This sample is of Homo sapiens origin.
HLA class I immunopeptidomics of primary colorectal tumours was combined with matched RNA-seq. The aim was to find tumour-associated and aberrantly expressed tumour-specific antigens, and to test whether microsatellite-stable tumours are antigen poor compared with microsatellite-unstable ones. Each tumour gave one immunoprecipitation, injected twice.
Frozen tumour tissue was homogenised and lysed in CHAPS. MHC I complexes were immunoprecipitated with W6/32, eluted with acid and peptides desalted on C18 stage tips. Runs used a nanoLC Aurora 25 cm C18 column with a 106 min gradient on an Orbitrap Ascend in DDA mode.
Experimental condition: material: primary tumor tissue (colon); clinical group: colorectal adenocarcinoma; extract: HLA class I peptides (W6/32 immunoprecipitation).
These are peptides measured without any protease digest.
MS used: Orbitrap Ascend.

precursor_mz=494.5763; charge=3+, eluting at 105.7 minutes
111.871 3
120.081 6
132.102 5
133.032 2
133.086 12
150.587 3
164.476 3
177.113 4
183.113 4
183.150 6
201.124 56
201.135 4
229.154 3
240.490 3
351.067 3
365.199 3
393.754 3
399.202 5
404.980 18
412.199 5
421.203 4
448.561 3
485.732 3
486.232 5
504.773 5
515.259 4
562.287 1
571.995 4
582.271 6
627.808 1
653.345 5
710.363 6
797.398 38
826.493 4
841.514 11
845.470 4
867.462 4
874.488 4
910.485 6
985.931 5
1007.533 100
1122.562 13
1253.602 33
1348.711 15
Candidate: DIMDPISKFMER
Confidence in the match: very high, 99%
PTMs: none; Calculated monoisotopic mass: 1480.7054 Da; Mass error: +1.1 ppm; Share of listed intensity explained: 63%; Cleavages seen: 7 of 11; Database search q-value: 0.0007; Organism: Homo sapiens; Measured neutral mass: 1480.707 Da; Order not shown by the fragments: D1-I2, F9-R12
What each peak is:
- 120.08: F immonium
- 201.12: a2
- 399.20: y6 2+
- 515.26: b9-H2O 2+
- 582.27: y4
- 710.36: y5
- 797.40: y6
- 910.49: y7
- 1007.53: y8
- 1122.56: y9
- 1253.60: y10